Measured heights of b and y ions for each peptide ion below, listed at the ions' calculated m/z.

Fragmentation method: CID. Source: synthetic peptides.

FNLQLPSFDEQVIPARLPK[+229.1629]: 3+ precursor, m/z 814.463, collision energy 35
262.119 26 b2
375.203 26 b3
376.276 52 y1
455.805 104 y6++
473.328 26 y2
503.261 26 b4
512.347 26 y7++
616.345 91 b5
625.911 13 y9++
690.432 39 y10++
713.398 26 b6
747.946 39 y11++
800.430 130 b7
864.996 26 y13++
913.522 999 y14++
928.489 26 b16++
947.499 13 b8
970.064 195 y15++
985.031 13 b17++
1033.557 91 b18++
1034.094 117 y16++
1090.636 26 y17++

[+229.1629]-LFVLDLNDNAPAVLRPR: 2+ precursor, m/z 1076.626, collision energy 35
343.254 60 b1
490.323 90 b2
541.357 20 y4
589.391 140 b3
640.425 10 y5
668.378 110 y12++
702.475 110 b4
725.892 20 y13++
782.434 40 y14++
808.515 80 y7
817.502 849 b5
831.968 40 y15++
879.552 80 y8
905.502 40 y16++
930.586 90 b6
989.570 100 b16++
993.595 889 y9
1044.629 999 b7
1108.622 40 y10
1159.656 829 b8
1222.665 40 y11
1273.699 100 b9
1335.749 539 y12
1344.736 90 b10
1441.789 10 b11
1450.776 40 y13
1563.860 20 y14
1611.894 40 b13
1724.978 30 b14
1809.997 20 y16
1881.080 30 b15
1978.132 50 b16

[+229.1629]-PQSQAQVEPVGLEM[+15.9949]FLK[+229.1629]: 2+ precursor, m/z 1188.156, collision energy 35
376.276 90 y1
455.282 60 b2
489.360 60 y2
542.314 60 b3
636.428 70 y3
670.372 190 b4
741.409 190 b5
783.464 40 y4
869.468 420 b6
912.506 30 y5
968.536 509 b7
1025.590 20 y6
1082.612 130 y7
1097.579 999 b8
1194.632 30 b9
1278.733 420 y9
1293.700 210 b10
1350.721 40 b11
1407.776 160 y10
1463.806 80 b12
1506.844 70 y11
1592.848 110 b13
1634.902 40 y12
1705.940 60 y13
1739.884 20 b14
1833.998 10 y14
1886.952 20 b15
1921.030 20 y15
2000.036 40 b16

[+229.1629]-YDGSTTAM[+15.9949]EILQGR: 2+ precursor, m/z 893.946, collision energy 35
508.260 40 b2
586.367 10 y5
854.409 20 b6
862.445 999 y7
1279.631 20 y12

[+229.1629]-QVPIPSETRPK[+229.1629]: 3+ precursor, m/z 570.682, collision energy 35
237.168 30 y2++
315.218 20 y3++
358.229 360 b1
365.742 999 y4++
376.276 90 y1
430.264 30 y5++
457.297 410 b2
473.328 500 y2
522.306 260 y7++
554.350 100 b3
578.848 30 y8++
619.359 160 b9++
627.374 779 y9++
629.430 20 y3
667.434 380 b4
676.909 480 y10++
730.477 30 y4
851.519 20 b6
946.552 10 y6
980.561 230 b7
1043.605 190 y7
1081.609 10 b8
1253.741 80 y9

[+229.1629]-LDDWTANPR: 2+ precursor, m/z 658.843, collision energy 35
272.172 60 y2
343.254 60 b1
386.215 20 y3
457.252 50 y4
458.281 330 b2
558.299 40 y5
573.308 969 b3
744.379 999 y6
759.387 50 b4
859.406 310 y7
860.435 170 b5
931.472 90 b6
974.433 120 y8
1045.515 220 b7
1142.568 30 b8

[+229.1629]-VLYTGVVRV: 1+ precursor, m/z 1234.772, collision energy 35
442.323 210 b2
472.324 10 y4
529.346 50 y5
605.386 330 b3
630.393 50 y6
706.434 330 b4
763.455 500 b5
793.457 60 y7
862.524 999 b6
906.541 60 y8
961.592 789 b7
1117.693 699 b8

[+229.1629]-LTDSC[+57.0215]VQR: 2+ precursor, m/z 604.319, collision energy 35
175.119 30 y1
303.178 20 y2
343.254 100 b1
402.246 20 y3
444.302 60 b2
559.329 999 b3
562.277 160 y4
646.361 40 b4
649.309 959 y5
764.336 60 y6
806.392 140 b5
865.383 200 y7
905.460 150 b6
1033.519 140 b7

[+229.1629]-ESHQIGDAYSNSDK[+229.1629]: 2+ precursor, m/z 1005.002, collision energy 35
359.213 140 b1
376.276 809 y1
446.245 110 b2
491.303 100 y2
507.259 20 y7++
534.270 10 b8++
578.335 200 y3
583.304 280 b3
615.801 30 b9++
649.825 30 y10++
659.317 70 b10++
692.378 160 y4
711.362 999 b4
716.339 20 b11++
779.410 460 y5
782.384 50 y12++
817.368 70 b13++
824.446 689 b5
825.900 160 y13++
881.468 130 b6
942.473 230 y6
1013.510 849 y7
1067.532 160 b8
1128.537 110 y8
1185.558 819 y9
1230.595 220 b9
1298.643 420 y10
1317.627 20 b10
1426.701 130 y11
1431.670 140 b11
1563.760 90 y12
1633.729 649 b13
1650.792 300 y13

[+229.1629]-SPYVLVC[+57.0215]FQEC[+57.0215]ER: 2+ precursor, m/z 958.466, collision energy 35
317.202 227 b1
464.192 136 y3
577.318 272 b3
593.235 91 y4
676.387 500 b4
721.293 91 y5
789.471 590 b5
800.368 91 y12++
868.362 227 y6
888.539 500 b6
1028.392 681 y7
1048.570 182 b7
1127.461 590 y8
1195.638 91 b8
1240.545 772 y9
1323.697 91 b9
1339.613 182 y10
1452.740 136 b10
1502.677 45 y11
1599.729 999 y12
1741.813 91 b12

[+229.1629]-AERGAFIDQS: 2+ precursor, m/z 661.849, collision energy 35
301.207 20 b1
430.250 30 b2
431.243 50 b6++
487.785 40 b7++
545.298 999 b8++
586.351 20 b3
609.288 370 y5
714.410 10 b5
861.478 20 b6
893.448 20 y8
974.562 30 b7
1022.490 10 y9
1089.589 20 b8

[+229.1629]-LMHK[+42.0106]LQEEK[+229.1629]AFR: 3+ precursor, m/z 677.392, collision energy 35
322.187 40 y2
343.254 310 b1
375.745 380 y4++
391.233 400 b4++
393.224 90 y3
440.266 350 y5++
447.775 150 b5++
474.295 260 b2
504.787 70 y6++
511.805 150 b6++
568.817 80 y7++
576.326 120 b7++
611.354 280 b3
625.359 330 y8++
640.847 200 b8++
710.411 350 y9++
750.482 150 y4
778.941 629 y10++
781.459 300 b4
819.476 230 b9++
844.461 999 y11++
854.995 230 b10++
879.525 160 y5
894.543 150 b5
928.529 969 b11++
1008.568 80 y6
1022.602 80 b6
1136.626 120 y7
1151.644 130 b7
1249.710 130 y8
1280.687 80 b8
1419.816 20 y9